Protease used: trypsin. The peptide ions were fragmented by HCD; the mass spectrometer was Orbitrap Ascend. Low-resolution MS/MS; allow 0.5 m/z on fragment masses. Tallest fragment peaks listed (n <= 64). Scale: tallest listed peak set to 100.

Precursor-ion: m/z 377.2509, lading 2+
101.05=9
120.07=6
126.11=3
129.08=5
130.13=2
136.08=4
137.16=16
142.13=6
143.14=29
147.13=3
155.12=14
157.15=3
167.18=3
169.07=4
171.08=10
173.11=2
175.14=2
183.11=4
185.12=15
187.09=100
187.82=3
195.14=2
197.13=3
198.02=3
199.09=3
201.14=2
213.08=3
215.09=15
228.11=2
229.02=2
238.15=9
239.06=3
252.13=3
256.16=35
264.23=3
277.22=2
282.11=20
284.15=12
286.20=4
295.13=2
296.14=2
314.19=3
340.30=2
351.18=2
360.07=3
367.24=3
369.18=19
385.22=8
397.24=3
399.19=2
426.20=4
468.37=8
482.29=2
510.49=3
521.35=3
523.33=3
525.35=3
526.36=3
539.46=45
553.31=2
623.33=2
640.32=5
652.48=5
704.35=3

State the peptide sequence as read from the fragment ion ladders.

The precursor m/z of 377.2509 at charge 2+ translates to a neutral mass of 752.487 Da.

From the C-terminus, the y series, with water plus one proton (19.018) as its origin:
y? 155.12: +136.10 = a stretch that the mass alone does not identify
y? 256.16: +101.04 = T
y? 369.18: +113.02 = L/I
y? 468.37: +99.19 = V
y? 539.46: +71.09 = A
y? 652.48: +113.02 = L/I
The last y ion falls 101.01 short of MH+, which corresponds to T

Reading from the N-terminal end, the b series starts at a proton (1.007):
b2 215.09: +214.08 = possibly D + V, or L/I + T
b3 286.20: +71.11 = A
b4 385.22: +99.02 = V
Delta mass, final b ion to full peptide (MH+ minus water): 350.26 = a stretch that the mass alone does not identify

Combined: TLAVLT{136.10}. These steps give only the mass of each gap. Mass does not tell L from I, so L stands for either.

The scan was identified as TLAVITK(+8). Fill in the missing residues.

136.10 = K(+8) (calculated 136.109)
Peptide mass: 752.489 Da (calculated).

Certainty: very strong
Peak identities: a2 at 187.09; y5 at 539.46; y2 at 256.16; y3 at 369.18; y1-H2O at 137.16; b2 at 215.09; y1 at 155.12; y2-H2O at 238.15; y4 at 468.37; b4 at 385.22; y6 at 652.48; b3 at 286.20; b4-H2O at 367.24; b2-H2O at 197.13; y5-H2O at 521.35